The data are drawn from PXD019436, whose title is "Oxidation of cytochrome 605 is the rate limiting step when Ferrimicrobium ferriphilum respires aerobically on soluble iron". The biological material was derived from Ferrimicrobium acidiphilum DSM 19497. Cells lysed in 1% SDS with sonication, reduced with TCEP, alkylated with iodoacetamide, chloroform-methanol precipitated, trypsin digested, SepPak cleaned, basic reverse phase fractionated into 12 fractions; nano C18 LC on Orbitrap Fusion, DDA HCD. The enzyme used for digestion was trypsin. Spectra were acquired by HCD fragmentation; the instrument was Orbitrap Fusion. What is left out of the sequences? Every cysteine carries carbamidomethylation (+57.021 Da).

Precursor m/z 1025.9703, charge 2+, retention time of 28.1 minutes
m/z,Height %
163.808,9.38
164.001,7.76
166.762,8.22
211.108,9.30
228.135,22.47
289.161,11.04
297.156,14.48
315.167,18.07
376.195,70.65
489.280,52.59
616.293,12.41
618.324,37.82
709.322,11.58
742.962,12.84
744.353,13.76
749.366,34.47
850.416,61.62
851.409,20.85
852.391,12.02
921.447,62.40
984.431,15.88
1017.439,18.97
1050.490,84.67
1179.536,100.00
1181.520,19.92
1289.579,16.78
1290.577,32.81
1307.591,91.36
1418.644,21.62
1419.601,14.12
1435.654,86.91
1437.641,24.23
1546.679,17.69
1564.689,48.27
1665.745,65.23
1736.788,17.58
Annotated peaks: y2 +NR 289.161, y3 +S 376.195, y4 +I 489.280, y5 +E 618.324, y6 +M 749.366, y7 +T 850.416, y8 +A 921.447, y9 +E 1050.490, y10 +E 1179.536, y11 +Q 1307.591, y12 +Q 1435.654, y13 +E 1564.689, y14 +T 1665.745, y15 +A 1736.788, b2 +IN 228.135, b3 +S 315.167, b6 +ATE 616.293, b7 +Q 744.353, y11-H2O 1289.579, y11-NH3 1290.577, y12-H2O^2 709.322, y13-H2O 1546.679, b2-NH3 211.108, b3-H2O 297.156, b9-NH3 984.431
Match: INSATEQQEEATMEISNR
Conf.: near certain, 99%
Alternative assignments: none
Precursor mass error: -0.6 ppm; Explained intensity: 86%; Protein match: Methyl-accepting chemotaxis protein PctA (pctA, A0A0D8FRX0); Protein positions: 331-348; Observed mass: 2049.926 Da; Stretches of unproven order: I1-N2, N17-R18